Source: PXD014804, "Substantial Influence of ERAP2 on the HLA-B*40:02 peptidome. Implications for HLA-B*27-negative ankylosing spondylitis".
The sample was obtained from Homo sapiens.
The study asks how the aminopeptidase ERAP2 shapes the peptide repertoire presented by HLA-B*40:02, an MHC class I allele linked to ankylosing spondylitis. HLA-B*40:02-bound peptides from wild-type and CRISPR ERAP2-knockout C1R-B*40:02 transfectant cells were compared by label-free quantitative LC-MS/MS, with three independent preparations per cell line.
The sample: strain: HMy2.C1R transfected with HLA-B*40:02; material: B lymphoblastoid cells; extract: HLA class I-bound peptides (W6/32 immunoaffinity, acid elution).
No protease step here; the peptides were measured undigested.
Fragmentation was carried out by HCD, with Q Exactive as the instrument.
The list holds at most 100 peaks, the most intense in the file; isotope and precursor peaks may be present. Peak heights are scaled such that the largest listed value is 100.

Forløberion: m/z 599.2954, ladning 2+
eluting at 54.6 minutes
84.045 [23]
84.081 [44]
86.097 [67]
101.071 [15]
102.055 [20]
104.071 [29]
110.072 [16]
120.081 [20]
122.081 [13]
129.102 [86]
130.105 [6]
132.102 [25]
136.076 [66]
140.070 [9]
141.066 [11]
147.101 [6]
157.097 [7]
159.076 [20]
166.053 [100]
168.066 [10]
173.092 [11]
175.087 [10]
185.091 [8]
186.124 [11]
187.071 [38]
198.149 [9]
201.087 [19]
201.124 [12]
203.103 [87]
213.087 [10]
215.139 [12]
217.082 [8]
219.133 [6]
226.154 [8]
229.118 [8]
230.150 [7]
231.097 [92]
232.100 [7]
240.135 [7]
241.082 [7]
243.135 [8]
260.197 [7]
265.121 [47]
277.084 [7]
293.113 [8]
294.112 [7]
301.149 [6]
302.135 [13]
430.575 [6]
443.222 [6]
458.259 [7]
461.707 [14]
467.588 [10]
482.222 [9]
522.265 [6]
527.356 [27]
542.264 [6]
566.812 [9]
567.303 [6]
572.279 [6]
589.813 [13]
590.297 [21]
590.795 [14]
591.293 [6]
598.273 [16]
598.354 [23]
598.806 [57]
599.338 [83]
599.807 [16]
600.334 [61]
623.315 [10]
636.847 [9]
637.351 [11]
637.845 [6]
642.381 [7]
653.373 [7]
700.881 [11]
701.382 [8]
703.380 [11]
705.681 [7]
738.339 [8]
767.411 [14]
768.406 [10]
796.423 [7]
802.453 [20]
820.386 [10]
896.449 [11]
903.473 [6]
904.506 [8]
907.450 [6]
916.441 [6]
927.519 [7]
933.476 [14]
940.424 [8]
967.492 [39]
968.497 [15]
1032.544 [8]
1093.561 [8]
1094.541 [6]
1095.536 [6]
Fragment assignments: y1 +M[+15.9949] = 166.053, y2 +V = 265.121, y5 +KFL = 653.373, y6 +N = 767.411, y7 +E = 896.449, y8 +A = 967.492, b2 +TE = 231.097, b3 +A = 302.135, b7 = 820.386, b8 +L = 933.476, b9 +V = 1032.544, y2-64 = 201.124, b2-18 = 213.087, b8-17 = 916.441, a2 = 203.103, p-18^2+ = 590.297, AENK internal = 443.222, imm(E-18) = 84.045, imm(K-17) = 84.081, imm(L/I) = 86.097, imm(E) = 102.055, imm(F) = 120.081, b2 M+1 = 232.100, p-18^2+ M+1 = 590.795, p-18^2+ M+2 = 591.293, y8 M+1 = 968.497
Top candidate: TEAENKFLVM[+15.9949] (high)
PTMs: oxidation on M10
Molecular formula: C52H84N12O18S
Mass error: +1.3 ppm
Bond coverage: 7 of 9
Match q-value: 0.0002
Source protein: E3 ubiquitin-protein ligase DZIP3 (DZIP3, Q86Y13)